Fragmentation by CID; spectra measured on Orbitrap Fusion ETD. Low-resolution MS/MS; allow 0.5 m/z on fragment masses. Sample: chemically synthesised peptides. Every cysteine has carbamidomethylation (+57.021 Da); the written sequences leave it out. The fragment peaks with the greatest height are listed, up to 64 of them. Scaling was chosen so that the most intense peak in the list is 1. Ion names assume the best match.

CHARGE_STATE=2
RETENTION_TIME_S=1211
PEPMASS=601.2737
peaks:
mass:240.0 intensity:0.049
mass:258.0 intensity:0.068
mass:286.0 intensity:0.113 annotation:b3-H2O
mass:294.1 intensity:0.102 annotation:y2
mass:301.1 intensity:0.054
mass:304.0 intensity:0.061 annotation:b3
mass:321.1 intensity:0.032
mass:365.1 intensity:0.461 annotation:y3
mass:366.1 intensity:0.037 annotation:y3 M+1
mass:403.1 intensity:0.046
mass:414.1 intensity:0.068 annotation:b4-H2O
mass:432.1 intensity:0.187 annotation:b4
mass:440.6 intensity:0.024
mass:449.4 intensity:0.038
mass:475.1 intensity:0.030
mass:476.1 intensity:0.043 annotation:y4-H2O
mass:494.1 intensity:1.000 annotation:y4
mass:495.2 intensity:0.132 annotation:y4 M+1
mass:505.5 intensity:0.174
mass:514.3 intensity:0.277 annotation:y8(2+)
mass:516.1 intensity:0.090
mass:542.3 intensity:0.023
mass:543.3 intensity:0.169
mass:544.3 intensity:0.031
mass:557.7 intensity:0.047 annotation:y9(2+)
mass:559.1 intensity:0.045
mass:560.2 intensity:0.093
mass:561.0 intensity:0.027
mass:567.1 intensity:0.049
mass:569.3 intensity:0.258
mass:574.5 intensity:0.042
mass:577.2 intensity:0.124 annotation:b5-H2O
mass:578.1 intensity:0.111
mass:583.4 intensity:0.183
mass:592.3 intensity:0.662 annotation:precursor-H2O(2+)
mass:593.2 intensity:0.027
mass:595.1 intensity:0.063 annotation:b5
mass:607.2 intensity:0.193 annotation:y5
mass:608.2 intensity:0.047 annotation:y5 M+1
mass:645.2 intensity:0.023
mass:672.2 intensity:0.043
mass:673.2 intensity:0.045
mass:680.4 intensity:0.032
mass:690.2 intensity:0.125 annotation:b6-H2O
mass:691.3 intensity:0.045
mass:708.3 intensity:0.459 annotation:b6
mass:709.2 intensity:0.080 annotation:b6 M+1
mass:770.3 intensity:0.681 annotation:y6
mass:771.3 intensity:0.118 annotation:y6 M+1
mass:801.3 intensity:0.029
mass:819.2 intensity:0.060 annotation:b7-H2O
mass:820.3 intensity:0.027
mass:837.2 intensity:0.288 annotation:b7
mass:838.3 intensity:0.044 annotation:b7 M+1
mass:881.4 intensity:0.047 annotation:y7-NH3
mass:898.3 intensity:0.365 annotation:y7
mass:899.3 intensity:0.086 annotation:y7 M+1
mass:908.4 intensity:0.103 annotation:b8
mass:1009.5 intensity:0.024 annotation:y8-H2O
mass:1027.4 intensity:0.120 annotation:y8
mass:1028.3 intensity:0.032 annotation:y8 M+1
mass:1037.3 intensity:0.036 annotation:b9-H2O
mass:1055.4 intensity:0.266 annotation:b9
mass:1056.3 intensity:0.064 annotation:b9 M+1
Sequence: SSEQYLEAM(ox)K - confident, 99%
Matched intensity: 78% | Observed mass: 1200.533 Da | Residues whose order the peaks leave open: none